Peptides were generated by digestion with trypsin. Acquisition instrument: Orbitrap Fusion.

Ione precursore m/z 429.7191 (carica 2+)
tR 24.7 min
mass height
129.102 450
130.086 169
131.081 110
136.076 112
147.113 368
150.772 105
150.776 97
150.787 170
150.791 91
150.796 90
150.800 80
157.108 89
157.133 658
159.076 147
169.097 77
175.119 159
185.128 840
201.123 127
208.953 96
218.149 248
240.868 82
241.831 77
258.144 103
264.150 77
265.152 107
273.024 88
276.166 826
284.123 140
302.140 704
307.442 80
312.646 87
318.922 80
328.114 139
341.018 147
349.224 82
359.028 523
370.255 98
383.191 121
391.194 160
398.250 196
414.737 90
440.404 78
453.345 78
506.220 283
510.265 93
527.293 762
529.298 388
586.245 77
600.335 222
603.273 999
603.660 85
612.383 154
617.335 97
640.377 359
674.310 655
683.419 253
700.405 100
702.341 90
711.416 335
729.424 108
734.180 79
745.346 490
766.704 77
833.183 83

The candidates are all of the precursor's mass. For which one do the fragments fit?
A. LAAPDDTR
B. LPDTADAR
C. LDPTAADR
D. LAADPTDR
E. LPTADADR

The answer is A. Ion matches (b and y): 9 for A, 2 for B, 2 for C, 7 for D and 2 for E.

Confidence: 0.99
Annotated peaks:
| m/z | ion |
|---|---|
| 603.273 | y5 |
| 185.128 | b2 |
| 276.166 | y2 |
| 302.140 | y5^2+ |
| 157.133 | a2 |
| 674.310 | y6 |
| 745.346 | y7 |
| 506.220 | y4 |
| 391.194 | y3 |
| 175.119 | y1 |
| 284.123 | int APD |
| 328.114 | int PDD |
| 157.108 | y1-H2O |
| 169.097 | int AP |
| 586.245 | y5-NH3 |